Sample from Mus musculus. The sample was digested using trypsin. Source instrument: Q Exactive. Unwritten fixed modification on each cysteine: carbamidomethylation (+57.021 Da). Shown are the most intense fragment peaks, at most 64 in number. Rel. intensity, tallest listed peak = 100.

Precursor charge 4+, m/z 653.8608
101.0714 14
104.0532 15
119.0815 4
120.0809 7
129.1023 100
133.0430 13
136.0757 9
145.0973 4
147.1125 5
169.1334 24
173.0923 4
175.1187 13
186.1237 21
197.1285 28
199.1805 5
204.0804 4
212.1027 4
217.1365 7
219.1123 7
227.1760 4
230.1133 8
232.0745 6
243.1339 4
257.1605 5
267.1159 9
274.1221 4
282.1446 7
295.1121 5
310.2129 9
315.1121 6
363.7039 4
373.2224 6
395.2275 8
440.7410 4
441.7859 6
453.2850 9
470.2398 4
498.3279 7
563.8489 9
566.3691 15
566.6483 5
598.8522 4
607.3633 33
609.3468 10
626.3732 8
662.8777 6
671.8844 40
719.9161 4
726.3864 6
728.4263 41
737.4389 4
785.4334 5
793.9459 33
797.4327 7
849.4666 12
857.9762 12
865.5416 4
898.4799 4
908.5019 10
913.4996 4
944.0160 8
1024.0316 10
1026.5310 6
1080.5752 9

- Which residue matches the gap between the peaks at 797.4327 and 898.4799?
  A residue mass of 101.0477, that of threonine (T), matches the observed gap of 101.0472.

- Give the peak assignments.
    175.1187 y1
  373.2224 y3
  626.3732 y5
  441.7859 y7++
  498.3279 y8++
  563.8489 y9++
  607.3633 y10++
  671.8844 y11++
  728.4263 y12++
  793.9459 y13++
  857.9762 y14++
  908.5019 y15++
  944.0160 y16++
  1024.0316 y17++
  1080.5752 y18++
  257.1605 b3
  453.2850 b5
  566.3691 b6
  363.7039 b7++
  797.4327 b8
  898.4799 b9
  1026.5310 b10
  609.3468 y5-NH3
  737.4389 y6-NH3
  865.5416 y7-NH3
  598.8522 y10-NH3++
  662.8777 y11-H2O++
  719.9161 y12-NH3++
  785.4334 y13-NH3++
  849.4666 y14-NH3++
  120.0809 b3-H2O++
  440.7410 b9-H2O++
  101.0714 a2
  145.0973 int. AT-CO
  169.1334 int. PV-CO
  173.0923 int. AT
  186.1237 int. GK
  197.1285 int. PV
  204.0804 int. CA-CO
  212.1027 int. TQ-H2O
  230.1133 int. TQ
  232.0745 int. CA
  243.1339 int. LE
  274.1221 int. IC
  310.2129 int. PVI
  470.2398 int. PVIC
  104.0532 imm M
  133.0430 imm C(cam)

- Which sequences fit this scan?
  AGKPVICATQMLESMIKKPRPTR
Confidence: 99%
Other candidates: none close

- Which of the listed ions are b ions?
  b3, b5, b6, b7, b8, b9 and b10.

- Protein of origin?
  Pyruvate kinase PKM (Pkm, P52480), residues 320 to 342.

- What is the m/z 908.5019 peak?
  For m/z 908.5019, the assignment is y15++: the last 15 residues (TQMLESMIKKPRPTR), charge 2+.

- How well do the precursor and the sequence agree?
  Since the calculated m/z is 653.8604, the error works out to +0.6 ppm.